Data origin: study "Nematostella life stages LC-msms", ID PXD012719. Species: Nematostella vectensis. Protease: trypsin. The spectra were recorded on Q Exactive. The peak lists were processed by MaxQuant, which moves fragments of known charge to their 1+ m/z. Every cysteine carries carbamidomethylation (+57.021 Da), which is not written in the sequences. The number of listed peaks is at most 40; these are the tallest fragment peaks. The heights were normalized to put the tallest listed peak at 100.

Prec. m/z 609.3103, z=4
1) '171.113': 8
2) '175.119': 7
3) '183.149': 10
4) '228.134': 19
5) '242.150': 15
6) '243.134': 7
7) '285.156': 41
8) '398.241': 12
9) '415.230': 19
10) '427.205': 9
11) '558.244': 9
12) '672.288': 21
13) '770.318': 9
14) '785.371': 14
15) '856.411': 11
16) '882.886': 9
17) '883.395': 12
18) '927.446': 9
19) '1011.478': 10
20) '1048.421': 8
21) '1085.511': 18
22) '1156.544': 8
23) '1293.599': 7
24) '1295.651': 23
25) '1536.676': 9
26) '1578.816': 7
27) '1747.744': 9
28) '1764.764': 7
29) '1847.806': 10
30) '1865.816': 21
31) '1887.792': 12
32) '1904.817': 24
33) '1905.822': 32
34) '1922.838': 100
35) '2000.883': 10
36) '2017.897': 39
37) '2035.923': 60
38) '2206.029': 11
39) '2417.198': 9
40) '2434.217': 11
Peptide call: KIESDYFQKPISAAALNMHDR (99%)
Chemical formula: C107H168N30O33S
Monoisotopic mass: 2433.2111 Da
Share of listed intensity explained: 22%
Bonds covered: 10 of 20
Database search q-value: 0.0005
Protein match: Uncharacterized protein (NEMVEDRAFT_v1g245614, A7SJ78)
Residues: 49-69
Species: Nematostella vectensis
Order not fixed by the main ion series: K1-Q8, P10-I11, S12-A13, H19-D20
Ions assigned: 175.119 = y1, 427.205 = y3, 558.244 = y4, 672.288 = y5, 785.371 = y6, 856.411 = y7, 927.446 = y8, 1011.478 = b8, 1085.511 = y10, 1295.651 = y12, 1578.816 = b14, 2434.217 = parent